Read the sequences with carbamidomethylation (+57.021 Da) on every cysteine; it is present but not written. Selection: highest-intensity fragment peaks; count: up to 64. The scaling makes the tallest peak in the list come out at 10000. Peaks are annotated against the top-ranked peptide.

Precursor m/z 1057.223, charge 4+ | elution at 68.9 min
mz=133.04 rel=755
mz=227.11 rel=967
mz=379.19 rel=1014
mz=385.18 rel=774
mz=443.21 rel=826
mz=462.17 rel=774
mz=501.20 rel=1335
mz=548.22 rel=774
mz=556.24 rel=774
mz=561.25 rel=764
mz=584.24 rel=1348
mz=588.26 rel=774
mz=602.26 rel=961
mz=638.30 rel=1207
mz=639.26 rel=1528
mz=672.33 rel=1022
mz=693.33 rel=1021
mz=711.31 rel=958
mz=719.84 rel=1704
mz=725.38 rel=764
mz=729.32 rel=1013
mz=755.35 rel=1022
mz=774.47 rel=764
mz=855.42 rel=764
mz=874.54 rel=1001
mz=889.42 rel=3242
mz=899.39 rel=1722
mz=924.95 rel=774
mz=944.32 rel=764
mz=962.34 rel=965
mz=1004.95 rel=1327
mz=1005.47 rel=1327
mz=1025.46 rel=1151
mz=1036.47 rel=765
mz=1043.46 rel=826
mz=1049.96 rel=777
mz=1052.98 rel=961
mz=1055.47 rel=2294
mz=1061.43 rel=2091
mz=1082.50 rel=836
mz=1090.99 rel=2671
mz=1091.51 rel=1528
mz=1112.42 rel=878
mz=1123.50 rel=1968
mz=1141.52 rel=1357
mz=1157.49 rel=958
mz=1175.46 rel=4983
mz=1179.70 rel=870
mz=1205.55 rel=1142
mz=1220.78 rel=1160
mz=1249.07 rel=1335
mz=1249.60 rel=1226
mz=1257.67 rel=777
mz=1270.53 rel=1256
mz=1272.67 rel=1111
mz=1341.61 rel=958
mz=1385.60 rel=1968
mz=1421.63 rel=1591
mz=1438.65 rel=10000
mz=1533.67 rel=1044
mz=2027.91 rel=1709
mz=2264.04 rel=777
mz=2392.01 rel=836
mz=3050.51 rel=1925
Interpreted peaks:
y5: 638.30
y8 +GGF: 899.39
y9 +H: 1036.47
y10 +S: 1123.50
y12 +AF: 1341.61
y13 +P: 1438.65
y13^2: 719.84
y16^2 +PEI: 889.42
y17^2 +A: 924.95
y18^2 +C: 1004.95
y19^2 +T: 1055.47
y20^2 +A: 1090.99
y21^2 +T: 1141.52
y22^2 +Q: 1205.55
y23^2 +S: 1249.07
b5: 501.20
b9: 962.34
b10 +V: 1061.43
b11 +N: 1175.46
b13 +PL: 1385.60
y13-NH3: 1421.63
y13-NH3^2: 711.31
y20-NH3^2: 1082.50
y21-H2O: 2264.04
b9-H2O: 944.32
b19-H2O: 2027.91
prec-NH3^4: 1052.98
internal TACE: 462.17
Putative peptide: EGQDATACEVNPLACLSQTATCAPEIPAFSHGGFAYRDN
Probability: 99%
Explained intensity: 59%; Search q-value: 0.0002; Species: Mus musculus; Order not fixed by the main ion series: E1-A5, T6-E9, P12-L13, A14-L16, P24-I26, A28-F29, G32-F34, A35-N39

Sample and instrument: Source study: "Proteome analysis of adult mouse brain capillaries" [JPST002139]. Sample from Mus musculus. Conditions of this sample: time: adult. The sample was digested using trypsin. Instrument of acquisition: TripleTOF 5600.